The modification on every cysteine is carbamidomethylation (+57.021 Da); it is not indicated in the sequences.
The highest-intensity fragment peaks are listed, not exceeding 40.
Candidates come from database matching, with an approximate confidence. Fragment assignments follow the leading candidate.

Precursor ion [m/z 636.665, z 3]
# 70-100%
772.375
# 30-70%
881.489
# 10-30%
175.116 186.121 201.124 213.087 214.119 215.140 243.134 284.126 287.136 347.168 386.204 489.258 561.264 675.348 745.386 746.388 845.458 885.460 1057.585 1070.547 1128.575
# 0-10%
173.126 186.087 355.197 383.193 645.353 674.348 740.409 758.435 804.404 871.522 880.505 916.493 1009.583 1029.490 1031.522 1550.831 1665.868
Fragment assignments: none made
Peptide matches: no peptide assigned
Measured neutral mass: 1906.973 Da

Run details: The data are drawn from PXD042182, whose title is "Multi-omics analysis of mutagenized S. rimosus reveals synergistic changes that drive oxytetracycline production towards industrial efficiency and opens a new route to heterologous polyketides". The material is from Streptomyces rimosus subsp. rimosus. Sample details: material: cells. The digestion used trypsin. Instrument used: Q Exactive HF. Processing: isotope clusters collapsed and converted to charge 1; other peaks left as measured.